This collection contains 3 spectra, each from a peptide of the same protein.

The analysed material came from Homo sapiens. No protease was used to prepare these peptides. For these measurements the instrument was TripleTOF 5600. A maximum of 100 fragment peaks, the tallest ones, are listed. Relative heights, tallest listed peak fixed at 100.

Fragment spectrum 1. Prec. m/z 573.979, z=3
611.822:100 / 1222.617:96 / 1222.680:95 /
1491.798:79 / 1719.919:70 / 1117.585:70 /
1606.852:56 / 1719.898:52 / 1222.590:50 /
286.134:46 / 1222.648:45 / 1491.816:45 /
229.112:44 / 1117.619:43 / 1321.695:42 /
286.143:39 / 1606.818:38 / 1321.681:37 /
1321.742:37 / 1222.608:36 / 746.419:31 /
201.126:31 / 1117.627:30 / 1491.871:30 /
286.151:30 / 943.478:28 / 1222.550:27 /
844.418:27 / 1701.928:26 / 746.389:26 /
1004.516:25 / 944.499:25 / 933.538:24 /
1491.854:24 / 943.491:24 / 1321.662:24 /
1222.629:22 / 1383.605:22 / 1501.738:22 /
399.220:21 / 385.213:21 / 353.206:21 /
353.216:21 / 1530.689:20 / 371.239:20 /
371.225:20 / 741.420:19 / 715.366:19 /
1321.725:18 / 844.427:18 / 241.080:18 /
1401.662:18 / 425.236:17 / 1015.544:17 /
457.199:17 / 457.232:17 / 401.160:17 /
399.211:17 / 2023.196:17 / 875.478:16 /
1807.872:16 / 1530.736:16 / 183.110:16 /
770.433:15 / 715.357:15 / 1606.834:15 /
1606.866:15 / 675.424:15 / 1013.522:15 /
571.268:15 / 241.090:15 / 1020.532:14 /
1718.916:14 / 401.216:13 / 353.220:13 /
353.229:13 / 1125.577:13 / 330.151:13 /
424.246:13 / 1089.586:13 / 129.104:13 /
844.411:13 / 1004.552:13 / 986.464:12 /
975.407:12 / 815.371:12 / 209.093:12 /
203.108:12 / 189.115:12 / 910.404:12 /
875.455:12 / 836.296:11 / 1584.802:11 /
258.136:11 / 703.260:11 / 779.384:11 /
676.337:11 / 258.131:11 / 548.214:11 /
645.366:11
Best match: LDGLVPSYAEKEAKIS 99%
Marked peaks: y6 675.424, y8 875.478, y10 1125.577, y11 1222.629, y11 2+ 611.822, y12 1321.695, y14 1491.798, y14 2+ 746.419, y15 1606.834, b2 229.112, b3 286.143, b4 399.220, b14 1501.738, y9-H2O 1020.532, a2 201.126, a3 258.136, a4 371.225, parent 1719.919, internal DGLV 385.213, internal PSYAEK 676.337

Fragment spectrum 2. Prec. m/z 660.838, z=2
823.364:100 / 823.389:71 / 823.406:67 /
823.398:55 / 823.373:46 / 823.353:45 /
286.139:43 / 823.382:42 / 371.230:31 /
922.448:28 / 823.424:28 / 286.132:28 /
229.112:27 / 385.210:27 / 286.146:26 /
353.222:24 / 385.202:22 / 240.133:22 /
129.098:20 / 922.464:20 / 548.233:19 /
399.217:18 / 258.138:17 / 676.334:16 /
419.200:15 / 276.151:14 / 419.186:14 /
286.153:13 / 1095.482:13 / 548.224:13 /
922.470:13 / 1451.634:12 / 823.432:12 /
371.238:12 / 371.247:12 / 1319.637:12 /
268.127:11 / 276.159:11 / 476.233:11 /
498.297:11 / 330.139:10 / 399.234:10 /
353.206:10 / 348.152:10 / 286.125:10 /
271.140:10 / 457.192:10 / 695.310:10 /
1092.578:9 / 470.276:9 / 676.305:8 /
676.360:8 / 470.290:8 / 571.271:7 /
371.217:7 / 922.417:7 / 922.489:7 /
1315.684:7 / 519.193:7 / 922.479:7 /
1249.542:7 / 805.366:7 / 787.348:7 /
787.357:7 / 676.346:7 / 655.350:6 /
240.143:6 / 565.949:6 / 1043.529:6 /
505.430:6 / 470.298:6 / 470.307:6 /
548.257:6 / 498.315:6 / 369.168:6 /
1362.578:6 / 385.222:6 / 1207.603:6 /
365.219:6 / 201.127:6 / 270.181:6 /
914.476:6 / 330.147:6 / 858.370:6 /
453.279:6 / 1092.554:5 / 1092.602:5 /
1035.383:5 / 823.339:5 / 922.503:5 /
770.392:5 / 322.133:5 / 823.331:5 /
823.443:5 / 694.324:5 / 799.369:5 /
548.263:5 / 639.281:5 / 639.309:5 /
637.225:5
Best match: LDGLVPSYAEKE 99%
Marked peaks: y2 276.159, y4 476.233, y5 639.309, y7 823.382, y8 922.448, y10 1092.554, y11 1207.603, b2 229.112, b3 286.139, b4 399.217, b5 498.297, y7-H2O 805.366, b3-H2O 268.127, a2 201.127, a3 258.138, a4 371.230, a5 470.298

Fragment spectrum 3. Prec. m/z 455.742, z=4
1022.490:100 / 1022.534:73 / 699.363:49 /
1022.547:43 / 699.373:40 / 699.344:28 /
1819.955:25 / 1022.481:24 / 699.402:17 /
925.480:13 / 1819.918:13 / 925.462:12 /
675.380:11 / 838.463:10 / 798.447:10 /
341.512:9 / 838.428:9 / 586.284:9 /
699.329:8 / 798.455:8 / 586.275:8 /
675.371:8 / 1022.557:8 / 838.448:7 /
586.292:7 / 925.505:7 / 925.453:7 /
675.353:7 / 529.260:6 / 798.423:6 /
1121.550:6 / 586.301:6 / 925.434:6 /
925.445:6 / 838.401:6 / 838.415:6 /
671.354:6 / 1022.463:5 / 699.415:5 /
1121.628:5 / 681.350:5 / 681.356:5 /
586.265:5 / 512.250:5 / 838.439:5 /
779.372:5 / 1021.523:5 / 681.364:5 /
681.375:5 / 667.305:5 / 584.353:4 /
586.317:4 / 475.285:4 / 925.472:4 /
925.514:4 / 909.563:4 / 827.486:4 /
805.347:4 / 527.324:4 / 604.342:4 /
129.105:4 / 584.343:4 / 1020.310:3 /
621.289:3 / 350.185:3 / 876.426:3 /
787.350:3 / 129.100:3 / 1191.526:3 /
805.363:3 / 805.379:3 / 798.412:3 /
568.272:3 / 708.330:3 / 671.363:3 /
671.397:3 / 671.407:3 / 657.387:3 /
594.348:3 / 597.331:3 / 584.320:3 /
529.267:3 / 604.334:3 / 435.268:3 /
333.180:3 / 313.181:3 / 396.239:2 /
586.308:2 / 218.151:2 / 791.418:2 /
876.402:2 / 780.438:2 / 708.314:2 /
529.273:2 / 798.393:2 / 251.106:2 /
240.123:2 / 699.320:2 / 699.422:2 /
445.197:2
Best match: DGKLDGLVPSYAEKEAK 99%
Marked peaks: y2 218.151, y4 475.285, y5 604.334, y6 675.371, y7 838.428, y8 925.462, y9 1022.534, y9 3+ 341.512, y10 1121.550, b5 529.260, b6 586.284, b7 699.363, b7 2+ 350.185, b8 798.447, y1-H2O 129.100, y5-H2O 586.317, b4-H2O 396.239, b5-NH3 512.250, b6-H2O 568.272, b7-H2O 681.356, b8-H2O 780.438, a7 671.363, parent 1819.955

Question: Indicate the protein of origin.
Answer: Anthrax toxin receptor 2 (ANTXR2, P58335).

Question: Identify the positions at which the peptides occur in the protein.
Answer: DGKLDGLVPSYAEKEAK (148-164), LDGLVPSYAEKE (151-162), LDGLVPSYAEKEAKIS (151-166).

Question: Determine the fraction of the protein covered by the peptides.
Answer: They cover 4% of the protein, 19 of its 489 residues.